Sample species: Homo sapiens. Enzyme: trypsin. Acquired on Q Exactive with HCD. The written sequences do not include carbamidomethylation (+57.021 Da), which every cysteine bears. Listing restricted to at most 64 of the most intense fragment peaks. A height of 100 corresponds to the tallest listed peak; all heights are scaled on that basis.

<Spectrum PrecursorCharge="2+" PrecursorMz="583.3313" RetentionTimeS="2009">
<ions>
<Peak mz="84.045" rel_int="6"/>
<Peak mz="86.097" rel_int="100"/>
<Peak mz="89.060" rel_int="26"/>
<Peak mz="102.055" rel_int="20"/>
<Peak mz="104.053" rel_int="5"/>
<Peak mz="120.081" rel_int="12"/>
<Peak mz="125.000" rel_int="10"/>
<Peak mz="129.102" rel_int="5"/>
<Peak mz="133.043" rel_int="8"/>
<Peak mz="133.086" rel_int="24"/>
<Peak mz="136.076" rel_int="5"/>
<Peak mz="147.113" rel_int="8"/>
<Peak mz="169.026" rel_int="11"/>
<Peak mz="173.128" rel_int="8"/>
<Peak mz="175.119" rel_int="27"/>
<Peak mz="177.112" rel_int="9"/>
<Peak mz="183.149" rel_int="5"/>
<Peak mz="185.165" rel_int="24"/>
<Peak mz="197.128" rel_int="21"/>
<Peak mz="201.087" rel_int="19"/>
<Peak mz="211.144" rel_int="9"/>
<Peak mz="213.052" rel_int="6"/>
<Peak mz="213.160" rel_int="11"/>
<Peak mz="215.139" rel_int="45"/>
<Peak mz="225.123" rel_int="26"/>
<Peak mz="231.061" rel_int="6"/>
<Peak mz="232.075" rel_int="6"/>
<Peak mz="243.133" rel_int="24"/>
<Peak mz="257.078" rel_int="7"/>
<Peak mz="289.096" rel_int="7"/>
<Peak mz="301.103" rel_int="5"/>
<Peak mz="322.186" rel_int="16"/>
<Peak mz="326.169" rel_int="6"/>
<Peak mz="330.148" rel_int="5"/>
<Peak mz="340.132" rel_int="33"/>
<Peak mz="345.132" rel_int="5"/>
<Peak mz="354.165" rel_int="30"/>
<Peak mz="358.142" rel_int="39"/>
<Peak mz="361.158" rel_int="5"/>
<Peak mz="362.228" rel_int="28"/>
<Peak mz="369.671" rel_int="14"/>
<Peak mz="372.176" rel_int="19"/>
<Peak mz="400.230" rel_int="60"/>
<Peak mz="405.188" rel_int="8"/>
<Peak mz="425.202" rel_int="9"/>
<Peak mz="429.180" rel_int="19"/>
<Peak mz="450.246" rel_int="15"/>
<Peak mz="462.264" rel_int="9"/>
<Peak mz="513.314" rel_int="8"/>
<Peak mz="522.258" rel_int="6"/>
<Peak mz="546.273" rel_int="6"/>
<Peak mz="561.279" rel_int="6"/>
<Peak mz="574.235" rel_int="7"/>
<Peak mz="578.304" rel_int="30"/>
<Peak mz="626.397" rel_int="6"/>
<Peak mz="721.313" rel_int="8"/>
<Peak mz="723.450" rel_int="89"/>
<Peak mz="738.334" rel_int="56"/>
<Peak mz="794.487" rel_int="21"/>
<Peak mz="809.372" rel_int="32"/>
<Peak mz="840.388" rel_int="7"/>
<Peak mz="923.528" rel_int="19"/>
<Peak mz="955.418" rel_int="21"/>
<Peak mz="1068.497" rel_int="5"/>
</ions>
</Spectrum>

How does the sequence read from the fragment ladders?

A neutral mass of 1164.648 Da follows from the precursor at m/z 583.3313 with charge 2+.

Start at 19.018 (water plus a proton) and follow the y series from the C-terminus:
y1 175.119: +156.101 = R
y3 400.230: +225.111 = a gap that could be P + Q
y4 513.314: +113.084 = L/I
y5 626.397: +113.083 = L/I
y6 723.450: +97.053 = P
y7 794.487: +71.037 = A
y8 923.528: +129.041 = E
What is left from the last y ion to MH+: 242.13 = a gap that could be E + L/I, or K + N

Beginning at a proton (1.007), read the b ions from the N-terminus:
b2 243.133: +242.126 = a gap that could be E + L/I, or K + N
b3 372.176: +129.043 = E

Putting the steps together: [242.126 Da]EAPLL[225.111 Da]R. This is not a full sequence. Read L as L or I.

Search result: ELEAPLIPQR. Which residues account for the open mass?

Gap 242.126 -> EL (242.127)
Gap 225.111 -> PQ (225.111)
Whole peptide: calculated 1164.650 Da, measured 1164.648.

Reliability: 99%
Fragment annotation: 86.097: imm L/I, 723.450: y6, 400.230: y3, 215.139: a2, 354.165: b3-H2O, 362.228: y6(2+), 175.119: y1, 225.123: b2-H2O, 243.133: b2, 794.487: y7, 102.055: a1, 923.528: y8, 201.087: int(EA), 372.176: b3, 462.264: y8(2+), 211.144: int(PL), 425.202: b4-H2O, 513.314: y4, 84.045: imm E-H2O, 522.258: b5-H2O, 626.397: y5, 183.149: int(PL-CO)